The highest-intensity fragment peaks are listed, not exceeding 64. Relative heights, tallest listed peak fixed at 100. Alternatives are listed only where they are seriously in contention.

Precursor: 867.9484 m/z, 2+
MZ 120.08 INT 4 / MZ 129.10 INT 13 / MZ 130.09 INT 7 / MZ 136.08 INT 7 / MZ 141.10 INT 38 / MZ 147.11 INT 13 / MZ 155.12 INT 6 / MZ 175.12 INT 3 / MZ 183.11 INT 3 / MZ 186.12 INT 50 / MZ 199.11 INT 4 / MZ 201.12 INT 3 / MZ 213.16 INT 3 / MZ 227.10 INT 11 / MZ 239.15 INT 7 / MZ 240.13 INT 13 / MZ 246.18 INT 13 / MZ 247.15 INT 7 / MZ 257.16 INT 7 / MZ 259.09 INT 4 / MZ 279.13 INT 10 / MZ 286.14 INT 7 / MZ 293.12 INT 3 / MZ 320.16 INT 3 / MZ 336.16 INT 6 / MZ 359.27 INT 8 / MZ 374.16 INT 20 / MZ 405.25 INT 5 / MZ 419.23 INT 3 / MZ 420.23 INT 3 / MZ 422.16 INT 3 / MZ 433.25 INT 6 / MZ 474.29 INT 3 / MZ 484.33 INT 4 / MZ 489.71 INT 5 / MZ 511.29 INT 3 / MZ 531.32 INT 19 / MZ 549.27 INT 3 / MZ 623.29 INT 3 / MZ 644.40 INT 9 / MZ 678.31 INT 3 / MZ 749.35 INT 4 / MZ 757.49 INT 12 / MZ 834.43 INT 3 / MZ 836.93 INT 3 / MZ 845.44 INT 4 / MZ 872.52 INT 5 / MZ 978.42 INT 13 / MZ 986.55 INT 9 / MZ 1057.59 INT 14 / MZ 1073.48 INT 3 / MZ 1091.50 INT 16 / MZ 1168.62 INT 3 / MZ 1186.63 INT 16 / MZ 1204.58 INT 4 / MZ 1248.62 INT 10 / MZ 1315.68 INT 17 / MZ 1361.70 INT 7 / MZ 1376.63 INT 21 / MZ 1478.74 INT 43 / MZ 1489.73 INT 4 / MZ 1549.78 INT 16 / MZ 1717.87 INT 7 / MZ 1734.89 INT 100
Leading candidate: K[+57.0215]AYEEANDLLGDIVK, 65%; [+57.0215]-KAYEEANDLLGDIVK, 20%
Source protein: Pyruvate carboxylase (SMACR_05967, A0A8S8ZUM7); Residues: 862-876; Measured neutral mass: 1733.882 Da
Peaks accounted for, taking the likeliest candidate:
129.10: y1-H2O
130.09: y1-NH3
136.08: Y immonium
147.11: y1
213.16: internal IV
239.15: b2-H2O
240.13: b2-NH3
246.18: y2
257.16: b2
259.09: internal EE
286.14: internal LGD
293.12: internal YE
359.27: y3
420.23: b3
422.16: internal YEE
474.29: y4
489.71: b8++
531.32: y5
549.27: b4
644.40: y6
678.31: b5
749.35: b6
757.49: y7
872.52: y8
978.42: b8
986.55: y9
1057.59: y10
1073.48: b9-H2O
1091.50: b9
1168.62: y11-H2O
1186.63: y11
1204.58: b10
1315.68: y12
1376.63: b12
1478.74: y13
1489.73: b13
1549.78: y14
1734.89: prec

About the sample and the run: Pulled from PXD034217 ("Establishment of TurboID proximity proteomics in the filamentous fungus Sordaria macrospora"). The sample comes from Sordaria macrospora. Sample details: material: mycelium; medium: Sordaria Westergaard's medium with 50 nM biotin and 40 mg/L arginine; time: 4 days growth; treatment: biotin boost 10 µM, 30 min; extract: biotin affinity purification (Strep-Tactin). Protease for the digest: trypsin. Instrument: Q Exactive HF. Fragment m/z values are singly charged equivalents where a charge could be assigned, and as recorded otherwise.